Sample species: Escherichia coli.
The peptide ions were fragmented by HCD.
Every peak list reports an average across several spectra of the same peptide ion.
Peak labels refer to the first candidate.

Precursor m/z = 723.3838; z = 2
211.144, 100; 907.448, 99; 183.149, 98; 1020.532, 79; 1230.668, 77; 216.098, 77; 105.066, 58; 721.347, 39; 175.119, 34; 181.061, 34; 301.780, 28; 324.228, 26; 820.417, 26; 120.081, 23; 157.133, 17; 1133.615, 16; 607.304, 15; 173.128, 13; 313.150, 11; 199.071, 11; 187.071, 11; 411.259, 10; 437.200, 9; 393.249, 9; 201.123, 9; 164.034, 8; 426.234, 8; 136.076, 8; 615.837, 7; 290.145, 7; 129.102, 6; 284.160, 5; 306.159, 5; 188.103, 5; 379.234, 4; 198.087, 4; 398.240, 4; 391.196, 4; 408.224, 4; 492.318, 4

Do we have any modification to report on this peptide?
No, there is none to report.

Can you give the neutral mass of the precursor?
1444.753 Da, where the mass equals 2 times (m/z − 1.00728).

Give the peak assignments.
175.12,y1 +R
306.16,y2 +M
437.20,y3 +M
607.30,y5 +GL
721.35,y6 +N
820.42,y7 +V
907.45,y8 +S
1020.53,y9 +L
1133.62,y10 +L
1230.67,y11 +P
615.84,y11^2
216.10,b2 +SQ
313.15,b3 +P
426.23,b4 +L
198.09,b2-H2O
199.07,b2-NH3
408.22,b4-H2O
188.10,a2
398.24,a4
173.13,int. LS-CO
183.15,int. PL-CO
201.12,int. LS
211.14,int. PL
324.23,int. PLL
411.26,int. PLLS

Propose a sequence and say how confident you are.
SQPLLSVNGLMMR (firm, 99%)

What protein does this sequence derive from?
High-affinity branched-chain amino acid transport ATP-binding protein LivG (livG, P0A9S7), residues 2 to 14.

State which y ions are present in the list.
y1, y2, y3, y5, y6, y7, y8, y9, y10 and y11.

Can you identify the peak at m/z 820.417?
The peak at m/z 820.417 is the ion y7, which here means the last 7 residues (VNGLMMR), charge 1+.

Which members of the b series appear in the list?
b2, b3 and b4.